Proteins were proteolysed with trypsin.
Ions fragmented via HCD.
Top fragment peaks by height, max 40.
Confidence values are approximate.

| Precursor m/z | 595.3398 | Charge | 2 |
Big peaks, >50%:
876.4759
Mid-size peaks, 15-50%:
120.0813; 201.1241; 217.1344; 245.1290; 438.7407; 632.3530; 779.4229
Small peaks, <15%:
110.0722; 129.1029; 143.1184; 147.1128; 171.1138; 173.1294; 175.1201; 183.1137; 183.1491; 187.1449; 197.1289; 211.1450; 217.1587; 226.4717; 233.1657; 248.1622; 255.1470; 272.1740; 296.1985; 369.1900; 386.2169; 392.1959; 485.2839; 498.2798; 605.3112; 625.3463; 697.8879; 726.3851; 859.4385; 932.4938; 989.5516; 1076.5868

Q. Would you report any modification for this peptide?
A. Modifications to report: none.

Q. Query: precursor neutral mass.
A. Evaluating 2 × (m/z − 1.00728) gives 1188.665 Da.

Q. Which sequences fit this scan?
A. {"ISIPFFVNPR": "99%"}

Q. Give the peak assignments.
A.
  876.4759 y7
  632.3530 y5
  779.4229 y6
  217.1344 internal PF-CO
  201.1241 b2
  438.7407 y7++
  120.0813 Imm-F
  245.1290 internal PF
  485.2839 y4
  173.1294 a2
  183.1137 b2-H2O
  211.1450 internal IP
  392.1959 internal PFF
  272.1740 y2
  183.1491 internal IP-CO
  296.1985 b3-H2O
  1076.5868 y9
  386.2169 y3
  175.1201 y1
  255.1470 y2-NH3
  369.1900 y3-NH3
  989.5516 y8
  859.4385 y7-NH3
  605.3112 internal PFFVN

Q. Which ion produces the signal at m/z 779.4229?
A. The ion y6 gives the peak at m/z 779.4229; it corresponds to the last 6 residues (FFVNPR), charge 1+.